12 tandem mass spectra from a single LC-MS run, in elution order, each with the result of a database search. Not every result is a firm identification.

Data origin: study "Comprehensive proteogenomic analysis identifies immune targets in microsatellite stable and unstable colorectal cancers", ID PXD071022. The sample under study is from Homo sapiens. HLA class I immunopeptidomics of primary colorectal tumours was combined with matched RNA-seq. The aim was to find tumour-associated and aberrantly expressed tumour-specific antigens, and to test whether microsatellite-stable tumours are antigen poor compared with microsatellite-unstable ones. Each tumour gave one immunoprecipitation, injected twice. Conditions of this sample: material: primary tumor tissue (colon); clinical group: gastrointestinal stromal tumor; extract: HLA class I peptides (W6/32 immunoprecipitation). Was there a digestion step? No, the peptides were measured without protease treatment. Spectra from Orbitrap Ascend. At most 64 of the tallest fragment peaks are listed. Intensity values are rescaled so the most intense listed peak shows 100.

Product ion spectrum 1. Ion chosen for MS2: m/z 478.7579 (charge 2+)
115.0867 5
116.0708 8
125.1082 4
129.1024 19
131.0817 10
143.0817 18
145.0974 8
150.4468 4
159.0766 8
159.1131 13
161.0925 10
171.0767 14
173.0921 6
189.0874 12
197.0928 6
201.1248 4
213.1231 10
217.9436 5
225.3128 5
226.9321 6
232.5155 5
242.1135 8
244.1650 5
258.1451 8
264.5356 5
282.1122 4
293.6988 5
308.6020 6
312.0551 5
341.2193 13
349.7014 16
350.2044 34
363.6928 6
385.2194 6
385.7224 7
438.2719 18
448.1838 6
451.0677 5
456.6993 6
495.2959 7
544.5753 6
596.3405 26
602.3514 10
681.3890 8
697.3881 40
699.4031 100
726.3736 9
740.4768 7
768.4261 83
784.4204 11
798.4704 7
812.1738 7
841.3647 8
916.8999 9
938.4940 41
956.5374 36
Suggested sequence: STATTGPPPK
Match confidence: 0.99
Monoisotopic mass: 955.4975 Da; Bond coverage: 7 of 9
Matched peaks:
| m/z | ion |
|---|---|
| 129.10 | y1-H2O |
| 161.09 | a2 |
| 171.08 | b2-H2O |
| 189.09 | b2 |
| 242.11 | b3-H2O |
| 244.17 | y2 |
| 341.22 | y3 |
| 438.27 | y4 |
| 495.30 | y5 |
| 596.34 | y6 |
| 697.39 | y7 |
| 768.43 | y8 |

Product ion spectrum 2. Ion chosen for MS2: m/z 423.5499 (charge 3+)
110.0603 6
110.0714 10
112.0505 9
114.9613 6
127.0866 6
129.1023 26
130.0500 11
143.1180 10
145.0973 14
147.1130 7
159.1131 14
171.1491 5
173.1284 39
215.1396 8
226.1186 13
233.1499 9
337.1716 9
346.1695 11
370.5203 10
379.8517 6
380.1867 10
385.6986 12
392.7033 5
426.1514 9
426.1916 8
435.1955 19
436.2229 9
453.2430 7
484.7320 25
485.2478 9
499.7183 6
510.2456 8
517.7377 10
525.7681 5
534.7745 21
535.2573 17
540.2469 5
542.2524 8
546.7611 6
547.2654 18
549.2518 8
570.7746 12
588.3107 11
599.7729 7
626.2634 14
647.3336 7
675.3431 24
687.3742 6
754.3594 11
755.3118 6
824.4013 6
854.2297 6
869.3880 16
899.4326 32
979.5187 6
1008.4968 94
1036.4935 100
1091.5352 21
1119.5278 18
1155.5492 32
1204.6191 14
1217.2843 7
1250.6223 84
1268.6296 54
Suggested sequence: RQAEEREHTL
Match confidence: 0.65
Matched peaks:
| m/z | ion |
|---|---|
| 110.07 | immonium H |
| 215.14 | y2-H2O |
| 233.15 | y2 |
| 385.70 | b6++ |
| 392.70 | y6++ |
| 485.25 | b4 |
| 899.43 | b7 |
| 1008.50 | a8 |
| 1036.49 | b8 |
| 1119.53 | b9-H2O |
| 1268.63 | precursor |

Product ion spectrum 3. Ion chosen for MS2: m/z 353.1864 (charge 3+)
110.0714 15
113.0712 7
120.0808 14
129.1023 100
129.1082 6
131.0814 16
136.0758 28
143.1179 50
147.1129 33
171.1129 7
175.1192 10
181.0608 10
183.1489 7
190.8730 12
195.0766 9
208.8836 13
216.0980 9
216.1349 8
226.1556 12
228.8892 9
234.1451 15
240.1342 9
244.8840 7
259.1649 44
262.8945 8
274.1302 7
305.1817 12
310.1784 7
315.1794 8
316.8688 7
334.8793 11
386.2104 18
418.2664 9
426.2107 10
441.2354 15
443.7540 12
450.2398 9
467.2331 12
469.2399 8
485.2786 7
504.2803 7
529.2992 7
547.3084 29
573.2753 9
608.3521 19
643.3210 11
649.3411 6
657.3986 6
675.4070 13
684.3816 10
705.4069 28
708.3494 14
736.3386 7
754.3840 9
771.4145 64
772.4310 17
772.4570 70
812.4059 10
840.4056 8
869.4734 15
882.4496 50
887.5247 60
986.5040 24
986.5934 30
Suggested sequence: ASQSARFYK
Match confidence: 0.99
Monoisotopic mass: 1056.5352 Da; Bond coverage: 6 of 8
Matched peaks:
| m/z | ion |
|---|---|
| 120.08 | immonium F |
| 129.10 | y1-H2O |
| 131.08 | a2 |
| 136.08 | immonium Y |
| 147.11 | y1 |
| 310.18 | y2 |
| 315.18 | internal SAR |
| 386.21 | y6++ |
| 441.24 | y7-H2O++ |
| 450.24 | y7++ |
| 684.38 | y5 |
| 754.38 | y6-NH3 |
| 771.41 | y6 |
| 882.45 | y7-NH3 |
| 986.50 | y8 |

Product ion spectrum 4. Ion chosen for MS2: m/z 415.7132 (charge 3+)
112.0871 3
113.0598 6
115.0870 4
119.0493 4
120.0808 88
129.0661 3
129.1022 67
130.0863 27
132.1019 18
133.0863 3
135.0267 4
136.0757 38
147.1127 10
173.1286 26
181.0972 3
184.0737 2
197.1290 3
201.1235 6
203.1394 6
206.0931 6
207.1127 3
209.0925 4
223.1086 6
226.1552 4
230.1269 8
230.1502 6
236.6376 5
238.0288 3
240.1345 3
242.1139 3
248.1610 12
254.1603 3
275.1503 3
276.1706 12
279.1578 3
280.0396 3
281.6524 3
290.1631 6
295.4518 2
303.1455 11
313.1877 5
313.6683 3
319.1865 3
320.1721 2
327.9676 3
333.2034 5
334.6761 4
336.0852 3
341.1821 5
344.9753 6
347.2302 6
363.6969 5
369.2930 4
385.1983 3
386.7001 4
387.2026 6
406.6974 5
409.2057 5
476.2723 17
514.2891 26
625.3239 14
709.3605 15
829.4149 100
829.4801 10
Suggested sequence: no confident match

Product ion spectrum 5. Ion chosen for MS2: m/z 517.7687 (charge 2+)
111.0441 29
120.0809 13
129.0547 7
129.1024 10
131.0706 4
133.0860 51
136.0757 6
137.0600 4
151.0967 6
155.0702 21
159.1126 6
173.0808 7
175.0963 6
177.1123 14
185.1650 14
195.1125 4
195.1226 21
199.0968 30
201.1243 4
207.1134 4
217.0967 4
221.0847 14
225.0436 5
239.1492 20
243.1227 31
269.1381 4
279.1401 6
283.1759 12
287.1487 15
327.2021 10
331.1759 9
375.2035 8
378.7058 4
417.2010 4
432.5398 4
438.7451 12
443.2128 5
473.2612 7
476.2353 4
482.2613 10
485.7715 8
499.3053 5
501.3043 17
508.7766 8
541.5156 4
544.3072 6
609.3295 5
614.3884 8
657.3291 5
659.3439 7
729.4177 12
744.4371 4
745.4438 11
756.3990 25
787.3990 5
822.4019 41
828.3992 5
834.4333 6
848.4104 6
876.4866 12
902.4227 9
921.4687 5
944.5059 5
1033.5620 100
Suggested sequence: unidentified

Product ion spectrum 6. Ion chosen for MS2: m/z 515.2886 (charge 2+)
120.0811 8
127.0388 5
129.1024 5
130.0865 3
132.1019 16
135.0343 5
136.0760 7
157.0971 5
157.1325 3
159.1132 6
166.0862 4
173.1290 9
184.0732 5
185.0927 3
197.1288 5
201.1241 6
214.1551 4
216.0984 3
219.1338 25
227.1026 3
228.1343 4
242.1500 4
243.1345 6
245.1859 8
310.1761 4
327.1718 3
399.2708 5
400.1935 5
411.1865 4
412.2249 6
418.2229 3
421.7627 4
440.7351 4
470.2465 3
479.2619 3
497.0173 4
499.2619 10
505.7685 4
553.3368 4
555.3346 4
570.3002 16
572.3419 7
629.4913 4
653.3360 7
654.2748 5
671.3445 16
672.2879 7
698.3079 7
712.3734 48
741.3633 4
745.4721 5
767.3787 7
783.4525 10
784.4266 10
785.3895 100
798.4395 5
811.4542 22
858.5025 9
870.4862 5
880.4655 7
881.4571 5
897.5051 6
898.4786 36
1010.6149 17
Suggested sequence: RQDVATNLL
Match confidence: 0.95
Monoisotopic mass: 1028.5615 Da; Bond coverage: 6 of 8
Matched peaks:
| m/z | ion |
|---|---|
| 132.10 | y1 |
| 216.10 | internal TN |
| 228.13 | internal NL |
| 245.19 | y2 |
| 327.17 | b6-H2O++ |
| 400.19 | b3 |
| 440.74 | b8-H2O++ |
| 499.26 | b4 |
| 570.30 | b5 |
| 653.34 | b6-H2O |
| 671.34 | b6 |
| 767.38 | b7-H2O |
| 785.39 | b7 |
| 880.47 | b8-H2O |
| 898.48 | b8 |

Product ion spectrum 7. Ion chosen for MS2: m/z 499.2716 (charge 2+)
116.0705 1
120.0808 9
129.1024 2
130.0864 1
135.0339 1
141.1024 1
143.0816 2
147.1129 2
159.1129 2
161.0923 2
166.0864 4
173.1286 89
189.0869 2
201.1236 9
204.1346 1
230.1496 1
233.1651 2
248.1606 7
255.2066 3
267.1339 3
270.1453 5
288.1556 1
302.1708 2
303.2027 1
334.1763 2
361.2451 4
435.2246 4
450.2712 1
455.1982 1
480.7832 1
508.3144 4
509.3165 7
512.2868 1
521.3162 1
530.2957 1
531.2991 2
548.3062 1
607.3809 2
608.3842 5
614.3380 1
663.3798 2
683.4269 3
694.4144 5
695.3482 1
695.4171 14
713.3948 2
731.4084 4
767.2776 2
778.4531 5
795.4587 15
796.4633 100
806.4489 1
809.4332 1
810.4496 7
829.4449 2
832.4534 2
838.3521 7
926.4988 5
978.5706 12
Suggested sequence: no confident match
Seems to contain ions of: SITSVFITK (2+, m/z 498.29): y1 147.11, b2 201.12, y2 248.16, b3 302.17, y3 361.25, y4 508.31, y5 607.38, y6 694.41, y7 795.46

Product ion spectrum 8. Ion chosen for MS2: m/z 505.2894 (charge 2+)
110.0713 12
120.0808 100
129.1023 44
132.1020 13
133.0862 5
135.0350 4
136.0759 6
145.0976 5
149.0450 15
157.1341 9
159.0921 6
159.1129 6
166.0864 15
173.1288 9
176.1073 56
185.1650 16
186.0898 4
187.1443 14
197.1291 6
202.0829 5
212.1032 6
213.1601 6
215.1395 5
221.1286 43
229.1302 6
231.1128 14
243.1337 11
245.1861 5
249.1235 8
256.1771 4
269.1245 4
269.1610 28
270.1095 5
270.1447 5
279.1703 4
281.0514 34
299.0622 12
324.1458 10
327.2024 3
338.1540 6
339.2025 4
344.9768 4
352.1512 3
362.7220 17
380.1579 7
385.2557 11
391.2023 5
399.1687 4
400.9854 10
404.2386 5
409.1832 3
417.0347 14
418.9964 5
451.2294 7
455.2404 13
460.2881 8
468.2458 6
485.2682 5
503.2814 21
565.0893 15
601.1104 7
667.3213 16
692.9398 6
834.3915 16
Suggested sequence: unknown

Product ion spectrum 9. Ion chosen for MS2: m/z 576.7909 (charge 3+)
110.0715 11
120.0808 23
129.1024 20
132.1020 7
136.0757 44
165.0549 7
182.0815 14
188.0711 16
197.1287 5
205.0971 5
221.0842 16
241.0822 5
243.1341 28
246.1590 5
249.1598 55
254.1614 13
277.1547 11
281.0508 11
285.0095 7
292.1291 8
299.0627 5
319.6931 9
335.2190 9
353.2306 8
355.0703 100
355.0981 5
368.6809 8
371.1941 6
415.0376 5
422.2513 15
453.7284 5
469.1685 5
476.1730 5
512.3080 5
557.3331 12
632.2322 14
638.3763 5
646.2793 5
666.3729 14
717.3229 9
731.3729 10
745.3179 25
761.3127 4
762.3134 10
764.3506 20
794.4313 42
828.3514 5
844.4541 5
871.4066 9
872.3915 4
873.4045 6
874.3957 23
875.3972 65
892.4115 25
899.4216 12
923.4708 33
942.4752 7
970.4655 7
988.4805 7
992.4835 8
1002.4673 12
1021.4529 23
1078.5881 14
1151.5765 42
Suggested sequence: no peptide assigned

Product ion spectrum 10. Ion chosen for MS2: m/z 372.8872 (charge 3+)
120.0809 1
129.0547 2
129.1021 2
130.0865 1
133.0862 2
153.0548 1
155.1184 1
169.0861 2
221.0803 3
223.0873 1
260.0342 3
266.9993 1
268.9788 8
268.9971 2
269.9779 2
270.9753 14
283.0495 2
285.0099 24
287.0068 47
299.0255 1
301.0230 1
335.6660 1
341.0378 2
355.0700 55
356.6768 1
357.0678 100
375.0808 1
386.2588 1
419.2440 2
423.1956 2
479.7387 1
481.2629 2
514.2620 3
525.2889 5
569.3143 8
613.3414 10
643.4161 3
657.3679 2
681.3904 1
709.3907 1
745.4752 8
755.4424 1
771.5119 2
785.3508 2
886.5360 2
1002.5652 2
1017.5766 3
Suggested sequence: VMDKLRLEI
Match confidence: 0.85
Monoisotopic mass: 1115.6373 Da; Bond coverage: 4 of 8
Matched peaks:
| m/z | ion |
|---|---|
| 386.26 | y6++ |
| 569.31 | b5-H2O |
| 643.42 | y5 |
| 771.51 | y6 |
| 886.54 | y7 |
| 1017.58 | y8 |

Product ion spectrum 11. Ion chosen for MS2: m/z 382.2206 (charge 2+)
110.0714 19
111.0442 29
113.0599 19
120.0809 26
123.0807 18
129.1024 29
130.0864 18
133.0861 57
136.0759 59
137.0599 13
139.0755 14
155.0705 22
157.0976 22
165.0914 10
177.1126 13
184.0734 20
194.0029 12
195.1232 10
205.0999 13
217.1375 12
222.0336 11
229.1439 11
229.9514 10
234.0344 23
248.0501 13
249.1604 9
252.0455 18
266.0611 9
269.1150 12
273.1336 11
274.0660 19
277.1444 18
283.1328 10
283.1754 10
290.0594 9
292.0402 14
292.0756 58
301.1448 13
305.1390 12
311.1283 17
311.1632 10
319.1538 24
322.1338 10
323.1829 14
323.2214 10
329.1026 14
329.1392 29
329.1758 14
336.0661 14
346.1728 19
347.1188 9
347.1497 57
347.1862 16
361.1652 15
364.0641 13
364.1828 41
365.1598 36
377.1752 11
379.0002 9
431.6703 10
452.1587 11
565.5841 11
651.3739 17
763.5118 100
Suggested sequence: not identified

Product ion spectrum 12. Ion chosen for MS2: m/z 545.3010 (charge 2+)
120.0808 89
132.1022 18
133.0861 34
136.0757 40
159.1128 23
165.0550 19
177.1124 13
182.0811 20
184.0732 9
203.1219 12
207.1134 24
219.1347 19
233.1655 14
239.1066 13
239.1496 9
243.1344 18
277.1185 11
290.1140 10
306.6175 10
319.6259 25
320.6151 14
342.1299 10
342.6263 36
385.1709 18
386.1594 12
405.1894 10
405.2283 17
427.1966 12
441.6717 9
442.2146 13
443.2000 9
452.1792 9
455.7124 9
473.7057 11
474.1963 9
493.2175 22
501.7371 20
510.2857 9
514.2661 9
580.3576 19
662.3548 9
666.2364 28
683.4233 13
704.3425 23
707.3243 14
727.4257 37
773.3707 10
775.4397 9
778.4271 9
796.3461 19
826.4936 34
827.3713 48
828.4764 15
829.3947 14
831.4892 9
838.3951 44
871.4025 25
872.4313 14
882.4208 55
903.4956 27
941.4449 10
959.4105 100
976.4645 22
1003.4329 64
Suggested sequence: none found